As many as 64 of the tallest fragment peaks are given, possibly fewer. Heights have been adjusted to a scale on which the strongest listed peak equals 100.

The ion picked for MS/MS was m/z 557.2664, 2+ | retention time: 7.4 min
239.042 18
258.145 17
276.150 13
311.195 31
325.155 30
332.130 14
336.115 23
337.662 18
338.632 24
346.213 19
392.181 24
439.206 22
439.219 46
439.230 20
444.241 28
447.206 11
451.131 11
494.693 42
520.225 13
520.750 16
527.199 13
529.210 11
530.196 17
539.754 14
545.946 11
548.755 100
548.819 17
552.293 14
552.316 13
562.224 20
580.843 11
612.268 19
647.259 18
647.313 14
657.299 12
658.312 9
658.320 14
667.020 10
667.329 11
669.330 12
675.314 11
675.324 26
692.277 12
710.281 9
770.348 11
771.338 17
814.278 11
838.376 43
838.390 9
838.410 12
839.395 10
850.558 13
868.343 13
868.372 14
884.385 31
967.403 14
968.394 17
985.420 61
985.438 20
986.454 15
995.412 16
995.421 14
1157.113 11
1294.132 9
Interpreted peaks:
y2+ +EK	276.150
y3+ +Y	439.219
y4+ +L	552.293
y5+ +D	667.329
y6+ +C	770.348
y7+ +N	884.385
y8+ +T	985.438
b4+	447.206
b5+ +D	562.224
b6+ +L	675.314
b7+ +Y	838.376
b8+ +E	967.403
y2-H2O+	258.145
y8-NH3+	968.394
b6-H2O+	657.299
a6+	647.313
prec-NH3++	548.755
CDL internal	332.130
DLY internal	392.181
Sequence: KTNCDLYEK
Conf.: very strong, 99%
Other possibilities: nothing close
Mods: none | Formula: C47H76N12O17S | Calculated monoisotopic mass: 1112.5172 Da | Precursor mass error: +0.9 ppm | Share of listed intensity explained: 36% | Bonds covered: 8 of 8 | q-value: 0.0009 | From protein: Albumin (Alb, P07724) | Position in protein: 413-421 | Taxon: Mus musculus

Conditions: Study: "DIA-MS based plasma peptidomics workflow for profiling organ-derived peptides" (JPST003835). The biological material was derived from Mus musculus. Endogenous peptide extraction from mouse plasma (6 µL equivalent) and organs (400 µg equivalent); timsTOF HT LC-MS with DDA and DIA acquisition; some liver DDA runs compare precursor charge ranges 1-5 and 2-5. Recorded for this sample: material: plasma; extract: endogenous peptide extract. No protease was added before measurement. MS/MS acquired on timsTOF HT.